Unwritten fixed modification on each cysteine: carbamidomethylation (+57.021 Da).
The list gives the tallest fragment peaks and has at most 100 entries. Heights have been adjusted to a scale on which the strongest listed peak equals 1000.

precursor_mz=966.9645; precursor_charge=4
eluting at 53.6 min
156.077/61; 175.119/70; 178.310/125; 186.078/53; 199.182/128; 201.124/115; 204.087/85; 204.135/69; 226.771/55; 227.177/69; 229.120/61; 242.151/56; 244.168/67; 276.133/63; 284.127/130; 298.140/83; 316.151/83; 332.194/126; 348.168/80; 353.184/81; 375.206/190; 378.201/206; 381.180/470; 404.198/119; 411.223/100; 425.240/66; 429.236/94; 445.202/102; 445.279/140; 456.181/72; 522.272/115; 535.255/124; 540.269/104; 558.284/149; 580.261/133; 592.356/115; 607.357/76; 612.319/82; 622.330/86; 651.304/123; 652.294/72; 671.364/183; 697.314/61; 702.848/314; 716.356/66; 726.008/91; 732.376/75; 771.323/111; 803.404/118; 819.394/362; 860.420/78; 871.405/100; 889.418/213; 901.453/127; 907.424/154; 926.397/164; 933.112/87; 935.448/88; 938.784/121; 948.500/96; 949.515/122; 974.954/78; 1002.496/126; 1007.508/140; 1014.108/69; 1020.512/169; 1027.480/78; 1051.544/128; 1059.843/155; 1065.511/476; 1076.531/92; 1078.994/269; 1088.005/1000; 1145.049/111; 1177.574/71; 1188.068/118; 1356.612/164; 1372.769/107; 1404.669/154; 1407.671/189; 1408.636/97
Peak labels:
  204.135 y_2
  378.201 y_4
  580.261 y_6
  651.304 y_7
  819.394 y_9
  1076.531 y_11
  1404.669 y_14
  702.848 y_14^2
  540.269 y_16^3
  860.420 y_17^2
  974.954 y_19^2
  1088.005 y_21^2
  1188.068 y_23^2
  1407.671 y_28^2
  938.784 y_28^3
  1065.511 y_32^3
  227.177 b_2
  429.236 b_4
  671.364 b_6
  1051.544 b_10
  1078.994 y_21-H2O^2
  411.223 b_4-H2O
  199.182 a_2
  201.124 SL internal
  229.120 LD internal
  284.127 PGE internal
  381.180 EPPG internal
  535.255 PPGEPG internal
Call: LLDSLEPPGEPGPSTSIPENDTVDGRDEKPAASDSSGK (probable)
Modifications: none
Calculated mass: 3863.8185 Da
Precursor mass error: +2.7 ppm
Share of listed intensity explained: 50%
Bond coverage: 16 of 37
Order taken from the database: D3-S4, L5-E6, P7-E10, P11-T15, S16-I17, P18-E19, N20-D21, V23-D24, G25-D27, E28-K29, P30-A31, S33-D34, G37-K38

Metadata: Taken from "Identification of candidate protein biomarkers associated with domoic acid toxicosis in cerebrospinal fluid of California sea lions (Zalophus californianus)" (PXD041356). Source organism: Zalophus californianus. Sample details: material: cerebrospinal fluid; setting: stranded animals in rehabilitation, collected post-mortem. The protease here was trypsin. The data come from Orbitrap Fusion Lumos.